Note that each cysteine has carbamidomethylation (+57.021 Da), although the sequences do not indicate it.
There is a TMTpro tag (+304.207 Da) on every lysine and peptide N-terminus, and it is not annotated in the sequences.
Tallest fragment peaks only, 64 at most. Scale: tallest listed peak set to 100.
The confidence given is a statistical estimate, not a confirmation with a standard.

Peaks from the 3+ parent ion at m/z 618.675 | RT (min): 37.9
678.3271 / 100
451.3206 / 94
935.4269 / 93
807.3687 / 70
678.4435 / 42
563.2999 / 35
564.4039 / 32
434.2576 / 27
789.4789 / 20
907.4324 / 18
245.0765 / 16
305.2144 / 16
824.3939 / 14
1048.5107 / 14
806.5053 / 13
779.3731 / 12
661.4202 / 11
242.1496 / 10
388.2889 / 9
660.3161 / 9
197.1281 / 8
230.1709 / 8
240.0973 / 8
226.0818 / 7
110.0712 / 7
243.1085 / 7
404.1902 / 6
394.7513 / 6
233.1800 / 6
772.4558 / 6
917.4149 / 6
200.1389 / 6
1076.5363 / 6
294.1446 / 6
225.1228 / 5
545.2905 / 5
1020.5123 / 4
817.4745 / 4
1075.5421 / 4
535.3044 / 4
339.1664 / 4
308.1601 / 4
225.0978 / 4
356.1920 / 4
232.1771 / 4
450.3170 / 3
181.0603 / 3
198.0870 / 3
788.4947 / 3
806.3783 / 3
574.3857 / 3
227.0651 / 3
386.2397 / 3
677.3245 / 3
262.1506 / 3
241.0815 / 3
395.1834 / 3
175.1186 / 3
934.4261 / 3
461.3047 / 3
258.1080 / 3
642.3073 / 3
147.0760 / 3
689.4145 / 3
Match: EEDEQLQNLK
Assignment confidence: 99%
Also possible: none
Modified residues: only the fixed ones
Calculated monoisotopic mass: 1853.0028 Da
Matched intensity: 80%
Bonds covered: 9 of 9
Species: Homo sapiens
Observed mass: 1853.003 Da
Order taken from the database: none
Ions assigned: [(451.3206, "y_1"), (564.4039, "y_2"), (678.4435, "y_3"), (806.5053, "y_4"), (434.2576, "b_1"), (563.2999, "b_2"), (678.3271, "b_3"), (807.3687, "b_4"), (935.4269, "b_5"), (1048.5107, "b_6"), (661.4202, "y_3-NH3"), (788.4947, "y_4-H2O"), (789.4789, "y_4-NH3"), (545.2905, "b_2-H2O"), (660.3161, "b_3-H2O"), (917.4149, "b_5-H2O"), (535.3044, "a_2"), (779.3731, "a_4"), (907.4324, "a_5"), (1020.5123, "a_6"), (227.0651, "int ED-H2O"), (240.0973, "int EQ-H2O"), (242.1496, "int QL"), (243.1085, "int QN"), (245.0765, "int ED"), (258.1080, "int EQ"), (356.1920, "int LQN"), (305.2144, "cleaved tag")]

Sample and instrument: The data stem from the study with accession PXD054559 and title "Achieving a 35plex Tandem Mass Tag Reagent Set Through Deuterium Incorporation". The biological material was derived from Homo sapiens. Experimental condition: material: cells. Protein digestion was performed with trypsin. The technique used to fragment the peptides was HCD.